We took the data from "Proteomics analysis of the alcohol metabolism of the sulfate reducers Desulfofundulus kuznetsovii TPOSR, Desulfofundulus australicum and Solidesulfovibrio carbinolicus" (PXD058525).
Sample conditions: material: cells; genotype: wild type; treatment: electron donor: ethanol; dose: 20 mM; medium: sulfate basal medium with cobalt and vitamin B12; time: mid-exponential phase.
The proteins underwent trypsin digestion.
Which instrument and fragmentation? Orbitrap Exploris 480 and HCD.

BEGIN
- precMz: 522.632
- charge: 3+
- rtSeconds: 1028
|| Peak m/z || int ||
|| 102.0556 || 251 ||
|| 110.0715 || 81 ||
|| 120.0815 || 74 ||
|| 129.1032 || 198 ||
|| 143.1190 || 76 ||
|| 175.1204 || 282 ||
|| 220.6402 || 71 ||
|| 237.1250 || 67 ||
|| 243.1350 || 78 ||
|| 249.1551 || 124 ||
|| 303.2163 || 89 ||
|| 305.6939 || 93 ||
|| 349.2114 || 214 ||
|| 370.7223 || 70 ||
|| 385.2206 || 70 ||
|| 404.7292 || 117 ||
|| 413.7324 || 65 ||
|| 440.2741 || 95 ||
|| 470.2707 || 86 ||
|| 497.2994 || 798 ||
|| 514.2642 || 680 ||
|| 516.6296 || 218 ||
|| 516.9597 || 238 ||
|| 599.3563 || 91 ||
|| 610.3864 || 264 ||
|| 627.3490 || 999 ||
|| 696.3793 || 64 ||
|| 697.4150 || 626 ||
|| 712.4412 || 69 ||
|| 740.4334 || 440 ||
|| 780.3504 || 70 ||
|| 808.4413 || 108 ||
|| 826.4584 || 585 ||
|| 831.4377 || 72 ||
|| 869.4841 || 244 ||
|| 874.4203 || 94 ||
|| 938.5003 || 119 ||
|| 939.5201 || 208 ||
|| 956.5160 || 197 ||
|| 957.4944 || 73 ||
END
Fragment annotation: 175.1204: y1, 303.2163: y2, 440.2741: y3, 220.6402: y3++, 497.2994: y4, 249.1551: y4++, 610.3864: y5, 305.6939: y5++, 697.4150: y6, 349.2114: y6++, 826.4584: y7, 413.7324: y7++, 470.2707: y8++, 385.2206: b3, 514.2642: b4, 627.3490: b5, 740.4334: b6, 370.7223: b6++, 869.4841: b7, 956.5160: b8, 696.3793: b12++, 808.4413: y7-H2O, 404.7292: y7-H2O++, 938.5003: b8-H2O, 599.3563: a5, 712.4412: a6, 516.6296: precursor-H2O+++, 516.9597: precursor-NH3+++, 243.1350: EI internal, 102.0556: immonium E, 110.0715: immonium H
Shortlist: {"REVEILESLGHKR": "99%"}
PTMs: none | Formula: C67H116N22O21 | Theoretical neutral mass: 1564.8685 Da | Intensity explained: 89% | Bonds covered: 10 of 12 | Source protein: [FeFe] hydrogenase H-cluster radical SAM maturase HydG (C3Y92_05405, A0A4P6HZ97) | Position in protein: 124-136 | Stretches of unproven order: R1-V3